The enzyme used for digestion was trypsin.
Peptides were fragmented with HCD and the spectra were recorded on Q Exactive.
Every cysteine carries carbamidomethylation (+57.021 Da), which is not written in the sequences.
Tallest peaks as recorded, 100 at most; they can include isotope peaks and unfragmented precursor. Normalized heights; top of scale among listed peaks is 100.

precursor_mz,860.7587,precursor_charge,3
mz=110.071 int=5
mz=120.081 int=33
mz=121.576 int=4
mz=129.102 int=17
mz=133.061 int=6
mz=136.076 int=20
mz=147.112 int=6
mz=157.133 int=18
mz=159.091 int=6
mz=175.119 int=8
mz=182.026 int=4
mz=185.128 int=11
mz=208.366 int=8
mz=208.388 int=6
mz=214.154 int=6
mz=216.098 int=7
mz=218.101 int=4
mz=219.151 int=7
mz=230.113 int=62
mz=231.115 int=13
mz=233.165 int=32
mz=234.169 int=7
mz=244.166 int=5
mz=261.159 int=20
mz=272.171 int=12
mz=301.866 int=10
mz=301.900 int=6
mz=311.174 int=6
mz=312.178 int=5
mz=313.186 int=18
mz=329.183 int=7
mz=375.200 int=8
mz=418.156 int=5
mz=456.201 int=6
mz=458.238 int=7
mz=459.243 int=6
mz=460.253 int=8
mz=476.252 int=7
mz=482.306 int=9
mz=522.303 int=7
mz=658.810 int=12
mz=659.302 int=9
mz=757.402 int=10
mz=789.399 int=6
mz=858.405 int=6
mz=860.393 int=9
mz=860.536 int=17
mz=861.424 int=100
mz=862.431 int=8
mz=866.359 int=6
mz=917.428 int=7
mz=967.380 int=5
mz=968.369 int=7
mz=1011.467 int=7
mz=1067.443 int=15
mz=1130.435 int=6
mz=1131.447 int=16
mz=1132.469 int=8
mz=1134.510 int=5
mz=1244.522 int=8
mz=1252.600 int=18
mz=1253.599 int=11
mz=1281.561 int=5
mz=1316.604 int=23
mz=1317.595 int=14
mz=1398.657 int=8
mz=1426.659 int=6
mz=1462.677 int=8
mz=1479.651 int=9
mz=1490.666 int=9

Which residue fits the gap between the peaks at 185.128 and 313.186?
Observed difference: 128.058. Matching residue: glutamine (Q). Residue mass: 128.059.

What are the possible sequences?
{"ALQFVDADKLYPSTNCGM(ox)APLPR": 0.99}

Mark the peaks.
- 175.12: y1
- 272.17: y2
- 482.31: y4
- 757.40: y7
- 917.43: y8
- 1316.60: y12
- 658.81: y12^2
- 1479.65: y13
- 1011.47: y18^2
- 185.13: b2
- 313.19: b3
- 460.25: b4
- 1252.60: y12-CH4SO
- 157.13: a2
- 375.20: internal-QFV
- 120.08: imm. F
- 136.08: imm. Y
- 1253.60: y12-CH4SO+i

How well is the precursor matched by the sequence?
The m/z calculates to 860.7577, so the error is +1.2 ppm.

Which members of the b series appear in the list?
b2, b3 and b4.

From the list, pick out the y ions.
y1, y2, y4, y7, y8, y12, y13 and y18.